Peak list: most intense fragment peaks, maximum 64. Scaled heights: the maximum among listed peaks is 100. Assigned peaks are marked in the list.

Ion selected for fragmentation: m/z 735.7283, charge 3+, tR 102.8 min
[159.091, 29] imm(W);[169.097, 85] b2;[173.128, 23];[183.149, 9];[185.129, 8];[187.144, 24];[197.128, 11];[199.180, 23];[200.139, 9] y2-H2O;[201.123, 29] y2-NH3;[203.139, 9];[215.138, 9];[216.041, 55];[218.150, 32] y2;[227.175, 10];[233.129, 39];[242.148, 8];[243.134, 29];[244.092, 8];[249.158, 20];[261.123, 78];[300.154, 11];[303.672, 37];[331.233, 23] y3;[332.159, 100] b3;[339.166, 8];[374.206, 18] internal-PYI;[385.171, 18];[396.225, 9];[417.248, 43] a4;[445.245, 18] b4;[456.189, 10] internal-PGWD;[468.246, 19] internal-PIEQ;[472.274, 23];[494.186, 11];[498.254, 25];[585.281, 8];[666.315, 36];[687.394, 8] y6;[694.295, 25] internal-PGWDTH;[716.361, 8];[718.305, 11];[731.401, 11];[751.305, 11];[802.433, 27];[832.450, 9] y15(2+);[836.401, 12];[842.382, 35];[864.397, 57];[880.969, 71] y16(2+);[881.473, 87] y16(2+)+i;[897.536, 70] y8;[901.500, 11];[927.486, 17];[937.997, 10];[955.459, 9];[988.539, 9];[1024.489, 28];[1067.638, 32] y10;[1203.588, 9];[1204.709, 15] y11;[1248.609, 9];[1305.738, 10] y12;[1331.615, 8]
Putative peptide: APYIPGWDTHGLPIEQVLAK - high
Modifications: none
Elemental formula: C104H157N25O28
Calculated monoisotopic mass: 2204.1630 Da
Mass error: +0.0 ppm
Explained intensity: 47%
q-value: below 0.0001
From protein: Isoleucine--tRNA ligase (ileS, Q8DVD3)
Residues: 88-107
Taxon: Streptococcus mutans
Residues whose order the peaks leave open: A1-P2, G6-D8, G11-L12, P13-I14, E15-V17, A19-K20

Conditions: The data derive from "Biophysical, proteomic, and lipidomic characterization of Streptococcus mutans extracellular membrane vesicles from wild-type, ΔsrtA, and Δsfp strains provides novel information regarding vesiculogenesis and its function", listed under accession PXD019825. The analysed material came from Streptococcus mutans serotype C. Sample conditions: material: cytoplasmic membrane; medium: Terleckyj defined medium; genotype: wild type. Cleavage enzyme: trypsin. Acquired on Q Exactive HF.